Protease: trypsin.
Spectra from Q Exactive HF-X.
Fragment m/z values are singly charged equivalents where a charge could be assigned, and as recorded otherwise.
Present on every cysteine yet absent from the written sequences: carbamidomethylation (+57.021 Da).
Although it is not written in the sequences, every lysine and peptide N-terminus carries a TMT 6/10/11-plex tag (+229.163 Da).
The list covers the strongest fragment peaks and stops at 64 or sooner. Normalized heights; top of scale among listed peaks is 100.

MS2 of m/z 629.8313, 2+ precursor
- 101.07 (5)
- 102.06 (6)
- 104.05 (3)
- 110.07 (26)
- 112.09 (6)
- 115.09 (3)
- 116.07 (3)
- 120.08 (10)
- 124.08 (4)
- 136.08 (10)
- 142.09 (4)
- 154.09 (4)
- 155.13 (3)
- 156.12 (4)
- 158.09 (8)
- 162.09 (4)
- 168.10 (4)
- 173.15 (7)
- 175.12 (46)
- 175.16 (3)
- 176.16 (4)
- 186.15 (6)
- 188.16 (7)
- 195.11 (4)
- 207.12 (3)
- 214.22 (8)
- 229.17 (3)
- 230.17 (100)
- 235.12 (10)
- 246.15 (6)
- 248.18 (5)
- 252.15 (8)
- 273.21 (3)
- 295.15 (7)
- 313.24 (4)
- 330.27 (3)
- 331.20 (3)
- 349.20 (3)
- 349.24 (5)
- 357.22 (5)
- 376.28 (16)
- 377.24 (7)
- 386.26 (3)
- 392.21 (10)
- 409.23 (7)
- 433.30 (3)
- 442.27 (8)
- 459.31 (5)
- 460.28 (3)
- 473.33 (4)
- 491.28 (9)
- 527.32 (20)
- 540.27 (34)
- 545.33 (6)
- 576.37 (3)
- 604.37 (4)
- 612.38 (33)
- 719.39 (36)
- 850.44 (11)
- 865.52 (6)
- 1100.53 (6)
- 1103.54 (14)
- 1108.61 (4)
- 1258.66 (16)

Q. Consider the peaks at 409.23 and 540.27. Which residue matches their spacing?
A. The spacing comes out at 131.04. That corresponds to methionine (M), residue mass 131.04.

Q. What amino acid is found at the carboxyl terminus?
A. Arginine, symbol R.

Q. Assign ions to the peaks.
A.
y1 +R 175.12
y3 +PH 409.23
y4 +M 540.27
b1 +F 377.24
b2 +N 491.28
b3 +I 604.37
b4 +D 719.39
b5 +M 850.44
y1-NH3 158.09
y2-NH3 295.15
y3-NH3 392.21
a1 349.24
a3 576.37
precursor 1258.66
M immonium 104.05
H immonium 110.07
R-NH3 immonium 112.09
F immonium 120.08
cleaved tag 230.17

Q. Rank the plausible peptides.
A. FNIDMPHR [near certain, 99%]